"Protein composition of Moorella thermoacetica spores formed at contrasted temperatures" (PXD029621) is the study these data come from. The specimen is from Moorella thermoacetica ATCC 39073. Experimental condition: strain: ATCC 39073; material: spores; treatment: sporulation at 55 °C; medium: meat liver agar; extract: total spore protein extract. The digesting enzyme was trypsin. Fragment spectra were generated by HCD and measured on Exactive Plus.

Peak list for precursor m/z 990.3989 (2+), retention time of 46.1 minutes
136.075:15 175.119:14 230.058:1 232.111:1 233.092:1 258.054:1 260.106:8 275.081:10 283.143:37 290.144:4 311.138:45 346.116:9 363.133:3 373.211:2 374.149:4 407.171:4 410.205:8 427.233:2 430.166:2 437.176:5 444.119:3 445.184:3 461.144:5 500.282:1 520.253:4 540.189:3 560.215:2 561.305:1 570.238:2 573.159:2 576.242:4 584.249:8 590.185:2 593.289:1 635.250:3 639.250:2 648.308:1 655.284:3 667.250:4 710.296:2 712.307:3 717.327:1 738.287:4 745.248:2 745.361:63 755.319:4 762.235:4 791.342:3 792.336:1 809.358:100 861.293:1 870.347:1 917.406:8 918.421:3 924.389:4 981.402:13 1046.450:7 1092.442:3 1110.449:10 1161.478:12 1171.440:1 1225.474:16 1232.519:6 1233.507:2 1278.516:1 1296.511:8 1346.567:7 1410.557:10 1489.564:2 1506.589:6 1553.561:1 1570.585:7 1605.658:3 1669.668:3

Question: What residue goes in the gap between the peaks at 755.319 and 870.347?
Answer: Spacing 115.028 -> aspartate (D), residue mass 115.027.

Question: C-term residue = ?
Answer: Arginine (R).

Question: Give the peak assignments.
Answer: Y immonium (136.08), y1 (175.12), int VC[+57.0215]-CO (232.11), int VC[+57.0215] (260.11), int C[+57.0215]N (275.08), a2 (283.14), y2 (290.14), b2 (311.14), int C[+57.0215]NA (346.12), int VC[+57.0215]N (374.15), int FVC[+57.0215] (407.17), b3 (410.21), y3 (437.18), int VC[+57.0215]NA (445.18), int C[+57.0215]NAD (461.14), y4-CH4SO (520.25), b4 (570.24), y4 (584.25), int PGAFM[+15.9949]D (635.25), y6-CH4SO (648.31), y5 (655.28), b5-NH3 (667.25), y6 (712.31), b6-NH3 (738.29), y7-CH4SO (745.36), b6 (755.32), y7-H2O (791.34), y7-NH3 (792.34), y7 (809.36), b7 (870.35), y9-CH4SO (917.41), y8 (924.39), y9 (981.40), y10-CH4SO (1046.45), y10-H2O (1092.44), y10 (1110.45), y11-CH4SO (1161.48), b10 (1171.44), y11 (1225.47), y12-CH4SO (1232.52), y12-H2O (1278.52), y12 (1296.51), y13 (1410.56), y14-CH4SO (1506.59), y14-NH3 (1553.56), y14 (1570.59), y15-CH4SO (1605.66), y15 (1669.67)

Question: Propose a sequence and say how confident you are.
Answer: YFVC[+57.0215]NADEGDPGAFM[+15.9949]DR [99%]

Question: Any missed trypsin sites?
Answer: Count: 0.